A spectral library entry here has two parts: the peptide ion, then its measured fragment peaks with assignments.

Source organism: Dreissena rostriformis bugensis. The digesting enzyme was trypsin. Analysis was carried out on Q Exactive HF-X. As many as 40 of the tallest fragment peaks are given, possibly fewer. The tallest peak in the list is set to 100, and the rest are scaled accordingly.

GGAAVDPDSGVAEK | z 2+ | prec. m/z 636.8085
110.072 24
129.102 39 y1-H2O
130.087 13 y1-NH3
136.076 15
141.066 20
143.118 14 AV-CO internal
147.113 23 y1
171.113 8 AV internal
175.119 10
186.087 76 b3
197.129 8
212.102 13
229.130 37 a4
240.134 16
242.150 8 AAV internal
257.124 79 b4
286.140 8 AVD internal
311.174 14
328.198 18 a5
345.213 12
347.191 17 y3
356.193 14 b5
372.151 12
401.701 12 y8(2+)
428.213 8
456.208 8 PDSGV internal
527.245 8 PDSGVA internal
571.242 10
590.316 33 y6
591.311 10
642.272 8
705.341 8 y7
802.393 100 y8
883.468 8
884.475 11
900.505 10
917.419 51 y9
928.511 13
1016.483 18 y10
1032.527 10
Confidence in the match: near certain

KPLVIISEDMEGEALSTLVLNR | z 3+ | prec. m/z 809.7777
102.055 16 imm(E)
104.053 14 imm(M)
120.081 40
129.102 35
136.076 29
147.113 11
157.133 11
159.092 11
175.119 47 y1
183.150 13
187.071 13 EG internal
187.108 15
199.181 14 II-CO internal
201.125 12 IS internal
211.144 18 b4-NH3(2+)
215.139 19 TL internal
227.176 10 II internal
258.112 15
272.136 12 y2-NH3
289.163 19 y2
310.213 12 PLV internal
332.109 11 SED internal
402.244 37 y3
410.314 11 a4
438.312 23 b4
484.282 10 y4-NH3
501.313 52 y4
551.394 23 b5
614.395 39 y5
615.415 14
635.377 12
664.479 27 b6
715.448 64 y6
749.886 13
816.492 100
929.580 44
995.577 15 b9
1000.619 31
1126.620 10 b10
1242.671 11
Confidence in the match: near certain

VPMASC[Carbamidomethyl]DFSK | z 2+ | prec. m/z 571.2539
104.053 8 imm(M)
110.072 13
120.081 31 imm(F)
129.102 100 y1-H2O
130.087 16 y1-NH3
136.076 29
147.113 27 y1
153.102 23
169.134 18 a2
175.119 17
197.129 18 b2
199.181 25
201.106 33
226.119 14
227.176 15
229.101 23
234.146 10 y2
235.145 19
260.198 7
284.123 9
381.214 12 y3
415.231 26
496.244 9 y4
505.275 18
521.720 30 y9(2+)
604.341 22
643.333 10
656.270 7 y5
662.238 7
714.371 15
732.401 10
743.301 22 y6
814.338 60 y7
829.447 28
866.426 25
879.422 10
900.417 17
916.484 40
945.380 48 y8
1042.433 10 y9
Confidence in the match: near certain

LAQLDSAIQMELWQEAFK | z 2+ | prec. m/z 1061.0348
101.071 21 imm(Q)
120.081 8 imm(F)
129.102 9 y1-H2O
136.075 9
147.112 6 y1
157.134 5 a2
159.092 6 imm(W)
185.092 6
185.128 9 b2
200.103 8
227.176 7
242.150 5
256.129 5
282.145 6
294.181 6 y2
298.139 8
301.516 5
313.187 31 b3
325.187 9
353.182 5
357.177 10 QLD internal
371.190 5
387.229 12
410.348 5
484.277 100
494.260 9 y4
605.291 6 y5-NH3
622.317 14 y5
808.396 15 y6
921.482 9 y7
1049.529 8
1050.518 11 y8
1181.563 9 y9
1239.605 10
1240.594 8
1292.601 7 y10-NH3
1309.619 8 y10
1310.628 9 y10 isotope
1422.694 9 y11
1695.809 6 y14
Confidence in the match: near certain

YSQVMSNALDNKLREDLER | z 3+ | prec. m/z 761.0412
101.071 41 imm(Q)
110.071 21
129.102 35
136.076 50 imm(Y)
147.113 15
175.119 30 y1
183.113 11
201.124 12 LD-CO internal
210.026 13
216.098 16 SQ internal
223.108 12 a2
229.118 17 LD internal
244.166 27
361.150 17 b3-H2O
364.153 12
379.160 19 b3
417.247 17 y3
484.278 16
485.279 22
586.827 30 y9(2+)
630.284 16
672.006 13
704.319 16
733.389 16
736.394 12 y12(2+)
744.368 18
749.866 12
793.413 15 y13(2+)
832.381 17
833.391 23
836.933 72 y14(2+)
893.441 12 y15-H2O(2+)
902.453 100 y15(2+)
951.991 47 y16(2+)
1016.014 18 y17(2+)
1019.464 31
1020.454 13
1033.527 11
1059.526 14 y18(2+)
1116.547 11
Confidence in the match: very likely